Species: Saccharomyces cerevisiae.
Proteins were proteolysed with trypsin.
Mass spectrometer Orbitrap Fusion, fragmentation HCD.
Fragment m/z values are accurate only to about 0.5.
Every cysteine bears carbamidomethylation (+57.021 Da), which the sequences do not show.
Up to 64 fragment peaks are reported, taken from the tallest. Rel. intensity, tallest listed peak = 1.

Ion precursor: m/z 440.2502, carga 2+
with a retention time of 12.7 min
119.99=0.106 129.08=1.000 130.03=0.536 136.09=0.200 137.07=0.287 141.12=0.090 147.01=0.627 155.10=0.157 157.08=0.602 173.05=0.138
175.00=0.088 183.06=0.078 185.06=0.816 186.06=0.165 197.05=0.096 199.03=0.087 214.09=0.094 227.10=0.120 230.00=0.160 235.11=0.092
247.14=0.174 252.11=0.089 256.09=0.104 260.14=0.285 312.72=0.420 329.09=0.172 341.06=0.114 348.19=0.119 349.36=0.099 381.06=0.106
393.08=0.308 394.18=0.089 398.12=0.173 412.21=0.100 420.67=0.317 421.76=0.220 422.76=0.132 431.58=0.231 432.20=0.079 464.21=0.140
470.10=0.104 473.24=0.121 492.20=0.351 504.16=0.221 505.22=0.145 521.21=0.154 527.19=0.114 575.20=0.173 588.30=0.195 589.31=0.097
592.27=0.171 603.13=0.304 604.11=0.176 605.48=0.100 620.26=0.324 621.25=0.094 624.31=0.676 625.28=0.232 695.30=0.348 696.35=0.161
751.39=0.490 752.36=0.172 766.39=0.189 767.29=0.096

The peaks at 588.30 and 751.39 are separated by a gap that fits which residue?
Between the peaks lies a gap of 163.09, matching tyrosine (Y), for which the residue mass is 163.06.

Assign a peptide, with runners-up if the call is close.
KYDNVIK [0.99]

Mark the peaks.
129.08: y1-18 | 136.09: imm(Y) | 147.01: y1 | 260.14: y2 | 432.20: precursor-17^2 | 473.24: y4 | 504.16: b4-17 | 521.21: b4 | 588.30: y5 | 589.31: y5+i | 620.26: b5 | 621.25: b5+i | 751.39: y6 | 752.36: y6+i

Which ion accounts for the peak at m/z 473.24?
m/z 473.24 is assigned as y4, that is, the last 4 residues (NVIK), charge 1+.

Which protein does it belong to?
Altered inheritance of mitochondria protein 9, mitochondrial (AIM9, P40053), residues 248 to 254.

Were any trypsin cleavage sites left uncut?
Yes, 1: after K1.